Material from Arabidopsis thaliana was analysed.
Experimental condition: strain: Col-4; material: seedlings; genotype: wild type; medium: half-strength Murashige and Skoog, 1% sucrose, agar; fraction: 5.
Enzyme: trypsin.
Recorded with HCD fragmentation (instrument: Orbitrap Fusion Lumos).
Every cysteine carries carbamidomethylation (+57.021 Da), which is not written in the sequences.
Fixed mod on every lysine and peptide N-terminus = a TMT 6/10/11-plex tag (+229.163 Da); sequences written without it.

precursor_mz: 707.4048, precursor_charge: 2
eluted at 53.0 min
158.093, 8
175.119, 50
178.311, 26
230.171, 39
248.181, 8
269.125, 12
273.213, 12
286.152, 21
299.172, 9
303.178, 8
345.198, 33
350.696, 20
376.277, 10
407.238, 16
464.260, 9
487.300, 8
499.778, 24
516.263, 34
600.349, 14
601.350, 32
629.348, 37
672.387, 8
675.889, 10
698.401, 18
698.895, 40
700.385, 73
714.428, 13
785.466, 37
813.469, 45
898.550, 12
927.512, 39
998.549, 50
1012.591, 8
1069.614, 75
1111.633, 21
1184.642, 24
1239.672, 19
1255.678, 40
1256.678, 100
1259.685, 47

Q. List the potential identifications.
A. {"DGNIALNAIQR": 0.99}

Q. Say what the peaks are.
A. 175.119: y1, 303.178: y2, 487.300: y4, 714.428: y6, 785.466: y7, 898.550: y8, 1012.591: y9, 1069.614: y10, 345.198: b1, 516.263: b3, 629.348: b4, 700.385: b5, 813.469: b6, 927.512: b7, 998.549: b8, 1111.633: b9, 158.093: y1-NH3, 286.152: y2-NH3, 601.350: a4, 672.387: a5, 698.401: p-H2O²⁺, 698.895: p-NH3²⁺, 299.172: internal NIA, 230.171: cleaved tag